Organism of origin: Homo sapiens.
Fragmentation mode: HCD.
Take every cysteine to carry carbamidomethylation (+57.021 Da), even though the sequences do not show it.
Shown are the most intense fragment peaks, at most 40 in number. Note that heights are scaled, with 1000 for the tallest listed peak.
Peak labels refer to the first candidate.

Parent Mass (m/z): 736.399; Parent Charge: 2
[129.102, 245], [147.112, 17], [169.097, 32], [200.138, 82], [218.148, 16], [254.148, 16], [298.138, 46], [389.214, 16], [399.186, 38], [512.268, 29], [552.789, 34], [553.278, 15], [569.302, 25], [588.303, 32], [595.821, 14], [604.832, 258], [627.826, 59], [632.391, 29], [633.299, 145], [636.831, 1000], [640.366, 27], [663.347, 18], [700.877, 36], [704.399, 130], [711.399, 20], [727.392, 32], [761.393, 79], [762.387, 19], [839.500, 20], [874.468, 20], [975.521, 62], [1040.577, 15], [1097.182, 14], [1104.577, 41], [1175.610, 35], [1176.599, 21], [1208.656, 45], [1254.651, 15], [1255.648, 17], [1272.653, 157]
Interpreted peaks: 129.102 y1-H2O; 147.112 y1; 169.097 PA internal; 200.138 b2; 218.148 y2; 298.138 PAE internal; 389.214 y4; 399.186 PAET internal; 512.268 PAETL internal; 552.789 y10++; 569.302 y6-CH4SO; 588.303 y11++; 604.832 y12-CH4SO++; 627.826 b12++; 633.299 y6; 636.831 y12++; 640.366 PAETLK internal; 663.347 b13++; 700.877 y13++; 704.399 parent-CH4SO++; 711.399 b7; 727.392 parent-H2O++; 761.393 y7; 839.500 b8; 874.468 y8; 975.521 y9; 1104.577 y10; 1175.610 y11; 1208.656 y12-CH4SO; 1254.651 b12; 1255.648 b12 isotope; 1272.653 y12
Likeliest peptide: AKPAETLKPM[Oxidation]GNAK - almost certain
Modifications: oxidation on M10; Calculated mass: 1470.7864 Da; Share of listed intensity explained: 95%; Protein's organism: Homo sapiens; Residues the ladder does not order: P9-M10, G11-N12